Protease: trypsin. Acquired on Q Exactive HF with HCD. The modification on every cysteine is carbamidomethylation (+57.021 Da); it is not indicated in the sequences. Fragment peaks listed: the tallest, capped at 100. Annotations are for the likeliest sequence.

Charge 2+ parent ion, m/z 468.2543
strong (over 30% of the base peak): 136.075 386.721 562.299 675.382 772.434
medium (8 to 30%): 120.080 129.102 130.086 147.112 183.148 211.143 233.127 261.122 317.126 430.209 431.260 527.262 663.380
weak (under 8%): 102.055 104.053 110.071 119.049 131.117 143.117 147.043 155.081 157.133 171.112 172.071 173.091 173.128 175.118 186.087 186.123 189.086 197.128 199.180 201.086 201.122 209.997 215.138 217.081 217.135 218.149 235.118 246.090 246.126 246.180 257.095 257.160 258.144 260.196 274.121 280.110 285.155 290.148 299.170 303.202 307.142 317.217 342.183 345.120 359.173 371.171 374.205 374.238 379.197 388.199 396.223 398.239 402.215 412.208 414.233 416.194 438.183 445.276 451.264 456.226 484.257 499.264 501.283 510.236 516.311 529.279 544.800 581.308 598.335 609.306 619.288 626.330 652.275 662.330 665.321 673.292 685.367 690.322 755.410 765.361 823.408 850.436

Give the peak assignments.
ion	m/z
y1	147.11
y2	246.18
y3	317.22
y4	431.26
y5	562.30
y6	675.38
y7	772.43
y7++	386.72
b2	261.12
b3	374.21
b5	619.29
b6	690.32
y1-H2O	129.10
y1-NH3	130.09
y4-NH3	414.23
y7-NH3	755.41
b6-NH3	673.29
a2	233.13
a6	662.33
internal AV-CO	143.12
internal AV	171.11
internal PL-CO	183.15
internal NA	186.09
internal PL	211.14
internal MN	246.09
internal NAV	285.16
internal MNA	317.13
internal PLM	342.18
internal LMN	359.17
internal MNAV	416.19
internal LMNA	430.21
internal PLMN	456.23
internal PLMNA	527.26
internal PLMNAV	626.33
Imm-M	104.05
Imm-Y	136.08

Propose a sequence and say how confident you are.
YPLMNAVK
Confidence in the match: confident

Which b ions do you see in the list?
b2, b3, b5 and b6.

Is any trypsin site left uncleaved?
No.

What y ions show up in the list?
y1, y2, y3, y4, y5, y6 and y7.